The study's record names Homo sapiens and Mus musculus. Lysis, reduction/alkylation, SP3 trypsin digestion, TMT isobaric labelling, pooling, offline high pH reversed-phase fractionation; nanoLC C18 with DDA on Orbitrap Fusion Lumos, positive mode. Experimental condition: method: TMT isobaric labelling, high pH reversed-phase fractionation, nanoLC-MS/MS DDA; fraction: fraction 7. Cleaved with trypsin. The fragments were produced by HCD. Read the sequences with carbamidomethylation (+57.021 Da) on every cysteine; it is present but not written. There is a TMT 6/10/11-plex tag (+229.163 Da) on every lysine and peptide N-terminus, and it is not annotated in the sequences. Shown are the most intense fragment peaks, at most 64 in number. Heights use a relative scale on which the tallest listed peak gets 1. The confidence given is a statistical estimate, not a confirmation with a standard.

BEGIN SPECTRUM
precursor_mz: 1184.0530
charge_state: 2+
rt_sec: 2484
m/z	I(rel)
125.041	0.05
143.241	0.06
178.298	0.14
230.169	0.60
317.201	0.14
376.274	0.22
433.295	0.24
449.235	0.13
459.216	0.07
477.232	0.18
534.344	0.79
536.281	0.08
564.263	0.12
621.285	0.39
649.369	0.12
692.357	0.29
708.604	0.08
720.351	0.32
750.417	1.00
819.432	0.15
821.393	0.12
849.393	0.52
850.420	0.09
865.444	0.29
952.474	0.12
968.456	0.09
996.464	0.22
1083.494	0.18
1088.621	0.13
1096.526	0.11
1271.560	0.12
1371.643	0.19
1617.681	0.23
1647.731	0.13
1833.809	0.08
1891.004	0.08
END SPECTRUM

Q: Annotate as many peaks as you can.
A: {"230.169": "intact tag", "317.201": "b_1", "376.274": "y_1", "433.295": "y_2", "449.235": "a_2", "459.216": "b_2-H2O", "477.232": "b_2", "534.344": "y_3", "564.263": "b_3", "621.285": "b_4", "649.369": "y_4", "692.357": "a_5", "720.351": "b_5", "750.417": "y_5", "849.393": "b_6", "865.444": "y_6", "952.474": "y_7", "996.464": "b_7", "1083.494": "b_8", "1096.526": "y_9", "1371.643": "y_12", "1617.681": "b_14"}

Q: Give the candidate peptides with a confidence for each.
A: SCSGVEFSTSGSSN[+0.9840]TDTGK
Reliability: 99%
Other possibilities: -

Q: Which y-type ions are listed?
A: y1, y2, y3, y4, y5, y6, y7, y9 and y12.

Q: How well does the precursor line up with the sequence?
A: Error in ppm: -1.5 (calculated m/z 1184.0547).